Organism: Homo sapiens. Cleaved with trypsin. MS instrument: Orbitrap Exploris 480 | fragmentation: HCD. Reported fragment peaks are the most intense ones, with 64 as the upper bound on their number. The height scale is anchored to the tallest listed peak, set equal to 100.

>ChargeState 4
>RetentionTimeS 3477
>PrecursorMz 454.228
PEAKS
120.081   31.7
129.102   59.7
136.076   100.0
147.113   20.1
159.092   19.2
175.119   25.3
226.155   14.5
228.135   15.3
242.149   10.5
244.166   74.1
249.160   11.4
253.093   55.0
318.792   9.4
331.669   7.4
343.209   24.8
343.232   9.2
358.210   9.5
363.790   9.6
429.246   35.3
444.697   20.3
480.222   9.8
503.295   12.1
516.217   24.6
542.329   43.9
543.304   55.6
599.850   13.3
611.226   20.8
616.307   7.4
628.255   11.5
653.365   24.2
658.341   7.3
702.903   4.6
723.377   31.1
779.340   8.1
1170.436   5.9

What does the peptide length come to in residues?
It has 15 residues.

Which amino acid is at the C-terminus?
It is lysine (K).

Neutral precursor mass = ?
Subtract 1.00728 from the m/z and multiply the result by 4: 1812.883 Da.

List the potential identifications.
HDPNM(ox)KYELQLANPK, probability 0.99

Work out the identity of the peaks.
136.076 immonium Y, 244.166 y2, 129.102 y1-H2O, 253.093 b2, 542.329 y5, 429.246 y4, 516.217 b8++, 653.365 y6-NH3, 611.226 b5, 147.113 y1, 226.155 y2-H2O, 242.149 int LQ, 358.210 y3, 779.340 int PNM(ox)KYE

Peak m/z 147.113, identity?
The peak at m/z 147.113 belongs to y1, i.e. the last residue (K), charge 1+.